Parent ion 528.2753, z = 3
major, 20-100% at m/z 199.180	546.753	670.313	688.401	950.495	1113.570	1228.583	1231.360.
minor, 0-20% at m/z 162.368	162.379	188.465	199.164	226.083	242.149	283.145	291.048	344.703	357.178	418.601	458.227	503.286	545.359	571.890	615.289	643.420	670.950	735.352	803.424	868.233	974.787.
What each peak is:
- 503.286: y4
- 688.401: y6
- 344.703: y6^2+
- 803.424: y7
- 950.495: y8
- 1113.570: y9
- 1228.583: y10
- 670.313: y11-NH3^2+
- 199.180: a2
- 242.149: internal LQ
- 357.178: internal LQD
Top hit: LLQDYFN(deam)GKELNK
Confidence: 99%
Competing matches: none in contention
Modifications: deamidation on N7
Chemical formula: C72H111N17O23
Precursor mass error: +0.1 ppm
Intensity explained: 57%

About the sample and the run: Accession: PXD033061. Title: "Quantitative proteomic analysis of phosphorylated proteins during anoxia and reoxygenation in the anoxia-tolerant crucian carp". Derived from Carassius carassius. Sample details: material: brain; extract: phosphopeptides (TiO2 enrichment). Proteins were subjected to digestion with trypsin. Measured on Q Exactive.